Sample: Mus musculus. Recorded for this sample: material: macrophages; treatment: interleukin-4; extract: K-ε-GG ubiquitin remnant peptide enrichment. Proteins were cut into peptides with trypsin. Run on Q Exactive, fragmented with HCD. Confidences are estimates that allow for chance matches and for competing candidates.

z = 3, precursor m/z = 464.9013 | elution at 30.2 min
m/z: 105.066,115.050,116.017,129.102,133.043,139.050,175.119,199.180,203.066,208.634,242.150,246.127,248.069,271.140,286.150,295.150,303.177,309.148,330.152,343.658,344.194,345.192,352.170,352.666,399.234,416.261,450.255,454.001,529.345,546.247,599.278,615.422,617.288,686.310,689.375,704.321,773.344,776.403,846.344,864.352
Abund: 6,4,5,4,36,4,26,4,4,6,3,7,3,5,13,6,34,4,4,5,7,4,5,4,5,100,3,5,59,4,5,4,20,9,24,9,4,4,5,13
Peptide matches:
* TK(gg)SDASC(cam)IIQR (prob. 99%)
Modifications: a diglycine remnant of ubiquitin on K2 and carbamidomethylation on C7; Molecular formula: C55H97N19O21S; Precursor mass error: -0.5 ppm; Backbone bonds with an ion: 8 of 10; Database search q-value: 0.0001; Organism: Mus musculus; Residues the ladder does not order: T1-K2, S3-D4
What each peak is: 133.04 [imm C(cam)] | 175.12 [y1] | 203.07 [internal-SD] | 208.63 [y3²⁺] | 242.15 [internal-IQ] | 248.07 [internal-SC(cam)] | 286.15 [y2-NH3] | 303.18 [y2] | 309.15 [b5²⁺] | 343.66 [b6-H2O²⁺] | 344.19 [b2] | 345.19 [y5²⁺] | 352.67 [b6²⁺] | 399.23 [y3-NH3] | 416.26 [y3] | 529.35 [y4] | 546.25 [b4] | 599.28 [b5-H2O] | 617.29 [b5] | 686.31 [b6-H2O] | 689.38 [y5] | 704.32 [b6] | 776.40 [y6] | 846.34 [b7-H2O] | 864.35 [b7]